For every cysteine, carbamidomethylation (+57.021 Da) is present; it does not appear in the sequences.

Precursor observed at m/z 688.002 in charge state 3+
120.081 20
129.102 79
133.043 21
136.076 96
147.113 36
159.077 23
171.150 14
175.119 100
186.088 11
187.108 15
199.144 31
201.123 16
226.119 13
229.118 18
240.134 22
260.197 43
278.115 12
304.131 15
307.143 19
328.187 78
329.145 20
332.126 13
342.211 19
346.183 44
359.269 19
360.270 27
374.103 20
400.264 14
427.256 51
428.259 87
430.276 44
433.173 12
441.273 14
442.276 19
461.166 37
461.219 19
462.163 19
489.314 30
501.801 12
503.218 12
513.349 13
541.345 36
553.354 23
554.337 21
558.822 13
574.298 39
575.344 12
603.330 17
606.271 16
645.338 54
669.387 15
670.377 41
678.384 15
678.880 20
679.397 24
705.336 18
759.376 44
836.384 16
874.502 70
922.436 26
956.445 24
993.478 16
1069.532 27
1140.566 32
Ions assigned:
* 175.12 = y1
* 346.18 = y3
* 574.30 = y5
* 645.34 = y6
* 759.38 = y7
* 922.44 = y8
* 993.48 = y9
* 159.08 = b2
* 956.45 = b10
* 1069.53 = b11
* 1140.57 = b12
* 136.08 = immonium Y
Potential peptides:
#1 ASQSSLHSTGIAYNAIDGNR (0.99)
Elemental formula: C85H136N28O32
Calculated monoisotopic mass: 2060.9875 Da
Share of listed intensity explained: 28%
Bonds covered: 9 of 19
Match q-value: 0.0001
Protein match: F5/8 type C domain-containing protein (LOC127367577, A0A8C4DJV4)
Residues: 176-195
Neutral mass: 2060.984 Da
Stretches of unproven order: A1-S2, Q3-G10, I16-D17, G18-N19

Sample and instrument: The biological material was derived from Dicentrarchus labrax. Conditions of this sample: material: blood serum. Digestion enzyme: trypsin. Analysis was carried out on Orbitrap Exploris 480.